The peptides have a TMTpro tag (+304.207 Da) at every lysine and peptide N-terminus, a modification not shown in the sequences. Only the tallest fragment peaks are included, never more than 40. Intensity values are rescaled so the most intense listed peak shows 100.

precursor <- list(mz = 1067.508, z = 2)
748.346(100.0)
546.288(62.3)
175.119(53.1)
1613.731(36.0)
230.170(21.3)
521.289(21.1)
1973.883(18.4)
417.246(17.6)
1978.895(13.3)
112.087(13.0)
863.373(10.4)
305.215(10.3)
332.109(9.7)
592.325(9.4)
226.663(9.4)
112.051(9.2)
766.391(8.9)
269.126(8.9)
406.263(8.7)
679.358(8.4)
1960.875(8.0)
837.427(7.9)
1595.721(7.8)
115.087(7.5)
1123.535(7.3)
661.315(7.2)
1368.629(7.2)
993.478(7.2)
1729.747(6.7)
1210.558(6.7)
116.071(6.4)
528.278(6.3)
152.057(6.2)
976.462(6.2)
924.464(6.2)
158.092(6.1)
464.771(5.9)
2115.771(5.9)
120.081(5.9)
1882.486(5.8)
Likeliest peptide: TDASSASSFLDSDELER
Est. probability: 99%
Molecular formula: C82[13C]7H141N21[15N]2O37; Theoretical neutral mass: 2133.0034 Da; Matched intensity: 77%; Backbone bonds with an ion: 15 of 16; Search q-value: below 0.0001; Species: Homo sapiens
Peak annotations:
| m/z | ion |
|---|---|
| 112.087 | immonium R-NH3 |
| 120.081 | immonium F |
| 158.092 | y1-NH3 |
| 175.119 | y1 |
| 305.215 | cleaved tag |
| 332.109 | int SDE |
| 406.263 | b1 |
| 417.246 | y3 |
| 521.289 | b2 |
| 528.278 | y4-H2O |
| 546.288 | y4 |
| 592.325 | b3 |
| 661.315 | y5 |
| 679.358 | b4 |
| 748.346 | y6 |
| 766.391 | b5 |
| 837.427 | b6 |
| 863.373 | y7 |
| 924.464 | b7 |
| 976.462 | y8 |
| 993.478 | b8-H2O |
| 1123.535 | y9 |
| 1210.558 | y10 |
| 1368.629 | y12 |
| 1595.721 | y15-H2O |
| 1613.731 | y15 |

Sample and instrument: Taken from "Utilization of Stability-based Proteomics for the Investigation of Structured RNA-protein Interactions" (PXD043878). The sample derives from Homo sapiens. Sample details: strain: LNCaP; material: nuclear lysate. The proteins underwent trypsin digestion. Mass spectrometer Orbitrap Exploris 480, fragmentation HCD.